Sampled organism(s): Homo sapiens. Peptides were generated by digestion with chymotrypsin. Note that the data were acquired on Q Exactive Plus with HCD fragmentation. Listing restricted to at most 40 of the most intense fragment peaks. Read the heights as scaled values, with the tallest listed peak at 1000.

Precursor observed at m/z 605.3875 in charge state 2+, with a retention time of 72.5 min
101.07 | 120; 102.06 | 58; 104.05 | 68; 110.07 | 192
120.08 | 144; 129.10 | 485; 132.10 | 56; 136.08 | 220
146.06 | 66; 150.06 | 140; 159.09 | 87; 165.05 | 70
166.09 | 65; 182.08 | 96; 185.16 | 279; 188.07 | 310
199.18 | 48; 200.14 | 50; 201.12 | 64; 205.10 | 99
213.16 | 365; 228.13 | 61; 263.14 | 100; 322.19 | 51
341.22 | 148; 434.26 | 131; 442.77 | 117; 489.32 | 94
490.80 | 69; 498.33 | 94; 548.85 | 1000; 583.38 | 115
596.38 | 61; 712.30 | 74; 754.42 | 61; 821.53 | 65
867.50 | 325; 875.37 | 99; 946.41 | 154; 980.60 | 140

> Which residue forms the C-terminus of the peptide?
Leucine or isoleucine (L/I).

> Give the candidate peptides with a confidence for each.
1. VIIPRIERTL | very strong

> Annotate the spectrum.
  102.06 Imm-E
  132.10 y1+
  185.16 a2+
  213.16 b2+
  434.26 y7-NH3++
  442.77 y7++
  489.32 b8++
  490.80 y8-NH3++
  596.38 prec-H2O++
  821.53 b7+
  867.50 y7-NH3+
  980.60 y8-NH3+

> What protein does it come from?
V-type proton ATPase subunit D (ATP6V1D, Q9Y5K8), residues 175 to 184.